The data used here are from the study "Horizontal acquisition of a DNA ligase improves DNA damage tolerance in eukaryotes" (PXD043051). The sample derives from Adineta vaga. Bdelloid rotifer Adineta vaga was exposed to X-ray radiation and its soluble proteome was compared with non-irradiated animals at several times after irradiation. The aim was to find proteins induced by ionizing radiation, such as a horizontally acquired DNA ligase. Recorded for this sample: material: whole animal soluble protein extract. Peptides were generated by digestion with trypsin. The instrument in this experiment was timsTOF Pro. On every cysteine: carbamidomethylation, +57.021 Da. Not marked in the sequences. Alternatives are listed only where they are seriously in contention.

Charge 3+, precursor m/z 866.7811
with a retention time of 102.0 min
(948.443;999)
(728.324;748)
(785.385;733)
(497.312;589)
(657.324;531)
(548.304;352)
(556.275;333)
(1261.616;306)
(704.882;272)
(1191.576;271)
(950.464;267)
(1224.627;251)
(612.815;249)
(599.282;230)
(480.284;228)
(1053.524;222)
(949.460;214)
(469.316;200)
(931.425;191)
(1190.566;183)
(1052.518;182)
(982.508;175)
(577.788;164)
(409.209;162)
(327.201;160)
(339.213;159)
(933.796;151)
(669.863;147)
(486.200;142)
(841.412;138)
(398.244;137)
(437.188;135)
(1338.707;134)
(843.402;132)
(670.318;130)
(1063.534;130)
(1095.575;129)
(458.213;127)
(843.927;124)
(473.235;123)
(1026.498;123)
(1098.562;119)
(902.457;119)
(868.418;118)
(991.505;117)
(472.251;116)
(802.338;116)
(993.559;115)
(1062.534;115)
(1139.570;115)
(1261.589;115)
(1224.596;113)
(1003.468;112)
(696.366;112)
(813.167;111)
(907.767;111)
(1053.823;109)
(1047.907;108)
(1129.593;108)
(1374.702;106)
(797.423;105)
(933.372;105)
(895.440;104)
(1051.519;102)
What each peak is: 948.443 y7; 728.324 internal PSDWIE; 785.385 y6; 497.312 b5; 657.324 y5; 556.275 y4; 1261.616 y10; 950.464 y15-18(2+); 1224.627 b11; 599.282 internal PSDWI; 480.284 b5-17; 469.316 a5; 931.425 y7-17; 1190.566 y9; 982.508 b9; 409.209 y3; 327.201 internal VNL; 486.200 internal PSDW; 1095.575 b10; 1374.702 y11; 1051.519 y17(2+)
Top candidate: AVVNLPSDWIEIAELYQTFFDK, 99%
Calculated mass: 2597.3054 Da; Matched intensity: 52%; Bond coverage: 11 of 21; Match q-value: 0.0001; Precursor neutral mass: 2597.321 Da